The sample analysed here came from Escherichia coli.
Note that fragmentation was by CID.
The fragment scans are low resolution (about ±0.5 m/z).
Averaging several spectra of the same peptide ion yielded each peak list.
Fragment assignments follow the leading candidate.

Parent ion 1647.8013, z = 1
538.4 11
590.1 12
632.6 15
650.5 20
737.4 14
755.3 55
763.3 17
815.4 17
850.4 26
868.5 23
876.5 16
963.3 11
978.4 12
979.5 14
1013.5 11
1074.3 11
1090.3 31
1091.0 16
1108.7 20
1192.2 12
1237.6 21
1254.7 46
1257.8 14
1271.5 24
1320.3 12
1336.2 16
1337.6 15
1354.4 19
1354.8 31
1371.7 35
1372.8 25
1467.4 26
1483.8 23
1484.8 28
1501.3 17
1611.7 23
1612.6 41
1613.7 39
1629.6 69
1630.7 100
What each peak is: y6 755.3, y7 868.5, y10 1257.8, y11 1371.7, y12 1484.8, b4 538.4, b9 1108.7, b10 1271.5, y6-18 737.4, y7-18 850.4, y8-18 978.4, y8-17 979.5, b9-18 1090.3, b10-17 1254.7, b11-18 1354.8, b12-18 1483.8, precursor-18 1629.6
Assignment: YLNFNQLSQYTEK, probability 0.99
Modifications: none; Elemental formula: C75H110N18O24; Calculated mass: 1646.7940 Da; Share of listed intensity explained: 48%; Protein match: Aconitate hydratase B (acnB, P36683); Position in protein: 843-855; Taxon: Escherichia coli